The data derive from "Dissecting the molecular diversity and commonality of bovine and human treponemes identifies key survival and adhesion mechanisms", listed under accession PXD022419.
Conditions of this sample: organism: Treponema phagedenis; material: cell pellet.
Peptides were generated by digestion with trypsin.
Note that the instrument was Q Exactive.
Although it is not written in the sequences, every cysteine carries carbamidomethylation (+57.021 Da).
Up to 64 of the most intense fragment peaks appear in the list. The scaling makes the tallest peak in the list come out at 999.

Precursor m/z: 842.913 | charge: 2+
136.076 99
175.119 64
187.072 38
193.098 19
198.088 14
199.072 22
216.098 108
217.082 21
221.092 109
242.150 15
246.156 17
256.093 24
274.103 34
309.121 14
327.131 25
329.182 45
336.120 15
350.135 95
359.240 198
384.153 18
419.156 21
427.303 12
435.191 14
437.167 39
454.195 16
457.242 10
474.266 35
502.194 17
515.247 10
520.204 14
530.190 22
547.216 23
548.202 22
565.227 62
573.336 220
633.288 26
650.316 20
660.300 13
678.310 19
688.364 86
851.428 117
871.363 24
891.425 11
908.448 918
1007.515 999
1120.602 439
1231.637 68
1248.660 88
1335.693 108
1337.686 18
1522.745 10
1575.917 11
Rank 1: YGESQIVGYDVDLAR (confidence 99%)
Modifications: none | Formula: C74H113N19O26 | Calculated monoisotopic mass: 1683.8104 Da | Share of listed intensity explained: 95% | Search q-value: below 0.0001 | Neutral mass: 1683.811 Da | Stretches of unproven order: Y1-G2
Peak labels:
y1	175.119
y2	246.156
y3	359.240
y4	474.266
y5	573.336
y6	688.364
y7	851.428
y8	908.448
y9	1007.515
y10	1120.602
y11	1248.660
y12	1335.693
b2	221.092
b3	350.135
b4	437.167
b5	565.227
b6	678.310
y4-NH3	457.242
y8-NH3	891.425
y11-NH3	1231.637
b4-H2O	419.156
b5-H2O	547.216
b5-NH3	548.202
b6-H2O	660.300
a2	193.098
a6	650.316
internal GE	187.072
internal SQ-H2O	198.088
internal ES-H2O	199.072
internal SQ	216.098
internal ES	217.082
internal QI	242.150
internal GES-H2O	256.093
internal GES	274.103
internal SQI	329.182
internal GYD	336.120
internal VGYD	435.191
imm. Y	136.076